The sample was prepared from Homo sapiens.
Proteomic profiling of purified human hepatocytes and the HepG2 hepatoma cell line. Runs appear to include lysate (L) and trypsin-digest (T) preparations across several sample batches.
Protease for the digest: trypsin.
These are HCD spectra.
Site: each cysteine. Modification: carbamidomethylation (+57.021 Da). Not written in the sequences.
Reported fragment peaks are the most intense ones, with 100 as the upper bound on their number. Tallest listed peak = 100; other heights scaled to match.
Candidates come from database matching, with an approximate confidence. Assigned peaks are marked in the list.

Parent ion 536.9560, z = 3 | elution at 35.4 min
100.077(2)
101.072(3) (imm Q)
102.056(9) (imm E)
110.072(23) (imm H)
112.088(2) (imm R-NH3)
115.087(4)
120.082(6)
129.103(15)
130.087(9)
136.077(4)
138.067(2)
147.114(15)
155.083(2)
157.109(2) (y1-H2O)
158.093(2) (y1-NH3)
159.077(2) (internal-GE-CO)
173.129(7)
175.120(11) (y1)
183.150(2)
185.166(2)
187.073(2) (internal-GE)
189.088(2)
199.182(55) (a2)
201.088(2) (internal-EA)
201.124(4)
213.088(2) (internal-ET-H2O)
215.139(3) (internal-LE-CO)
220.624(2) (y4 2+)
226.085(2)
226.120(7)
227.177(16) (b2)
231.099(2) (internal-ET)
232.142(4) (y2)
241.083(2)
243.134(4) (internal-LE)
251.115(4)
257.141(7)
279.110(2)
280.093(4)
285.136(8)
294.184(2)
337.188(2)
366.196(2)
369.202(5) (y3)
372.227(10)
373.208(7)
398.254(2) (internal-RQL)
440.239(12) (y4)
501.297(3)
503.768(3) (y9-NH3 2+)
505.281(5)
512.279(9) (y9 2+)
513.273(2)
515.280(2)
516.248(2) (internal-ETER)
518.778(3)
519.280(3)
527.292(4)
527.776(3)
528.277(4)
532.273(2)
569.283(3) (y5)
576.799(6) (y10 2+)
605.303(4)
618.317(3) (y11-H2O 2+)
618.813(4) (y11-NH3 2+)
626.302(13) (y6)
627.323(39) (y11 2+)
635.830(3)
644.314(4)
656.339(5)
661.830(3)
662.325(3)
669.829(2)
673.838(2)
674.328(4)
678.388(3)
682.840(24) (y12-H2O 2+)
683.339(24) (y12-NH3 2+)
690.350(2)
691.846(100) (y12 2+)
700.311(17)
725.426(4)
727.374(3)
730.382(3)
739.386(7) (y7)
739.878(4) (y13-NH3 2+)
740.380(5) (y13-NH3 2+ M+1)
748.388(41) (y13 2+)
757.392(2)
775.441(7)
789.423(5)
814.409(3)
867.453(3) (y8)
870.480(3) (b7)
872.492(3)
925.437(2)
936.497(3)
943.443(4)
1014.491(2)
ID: LLETERQLGEAHGR (prob. 99%)
Elemental formula: C67H113N23O23
Matched intensity: 64%
Protein match: Early endosome antigen 1 (EEA1, Q15075)
Position in protein: 423-436
Order not fixed by the main ion series: none